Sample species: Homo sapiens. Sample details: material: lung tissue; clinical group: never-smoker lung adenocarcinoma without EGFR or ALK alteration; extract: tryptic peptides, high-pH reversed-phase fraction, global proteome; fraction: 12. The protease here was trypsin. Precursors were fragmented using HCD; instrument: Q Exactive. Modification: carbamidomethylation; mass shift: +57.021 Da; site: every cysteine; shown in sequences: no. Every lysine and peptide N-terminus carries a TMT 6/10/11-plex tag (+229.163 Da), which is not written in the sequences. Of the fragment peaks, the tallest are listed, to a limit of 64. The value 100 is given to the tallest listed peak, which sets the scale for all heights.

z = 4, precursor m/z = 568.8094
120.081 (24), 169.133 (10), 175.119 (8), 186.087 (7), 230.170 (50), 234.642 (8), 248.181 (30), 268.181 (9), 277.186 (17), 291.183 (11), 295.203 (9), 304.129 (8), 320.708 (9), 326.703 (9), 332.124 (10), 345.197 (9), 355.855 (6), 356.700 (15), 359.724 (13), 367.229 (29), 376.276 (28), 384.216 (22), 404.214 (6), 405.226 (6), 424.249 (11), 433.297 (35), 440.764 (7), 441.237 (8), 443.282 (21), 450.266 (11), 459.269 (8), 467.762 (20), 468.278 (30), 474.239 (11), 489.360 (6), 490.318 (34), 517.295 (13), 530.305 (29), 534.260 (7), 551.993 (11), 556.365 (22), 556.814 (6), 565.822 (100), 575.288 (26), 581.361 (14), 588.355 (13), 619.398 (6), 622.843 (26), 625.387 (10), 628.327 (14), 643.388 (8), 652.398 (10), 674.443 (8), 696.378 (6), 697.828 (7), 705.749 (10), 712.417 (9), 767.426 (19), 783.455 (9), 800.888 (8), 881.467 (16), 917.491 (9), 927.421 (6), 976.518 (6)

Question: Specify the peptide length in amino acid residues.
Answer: 16 amino acid residues.

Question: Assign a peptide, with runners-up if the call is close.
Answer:
* HTLADNFNPVSEERGK, probability 99%

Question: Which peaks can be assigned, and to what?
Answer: 120.081: imm(F); 230.170: intact tag; 234.642: b2^2; 291.183: b3^2; 295.203: y3^2; 326.703: b4^2; 345.197: y7^3; 359.724: y4^2; 367.229: b1; 376.276: y1; 384.216: b5^2; 424.249: y5^2; 433.297: y2; 441.237: b6^2; 450.266: b2-18; 467.762: y6^2; 468.278: b2; 517.295: y7^2; 556.814: y8-18^2; 565.822: y8^2; 581.361: b3; 622.843: y9^2; 652.398: b4; 696.378: y10^2; 767.426: b5; 881.467: b6; 917.491: y6-17

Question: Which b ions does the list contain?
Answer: b1, b2, b3, b4, b5 and b6.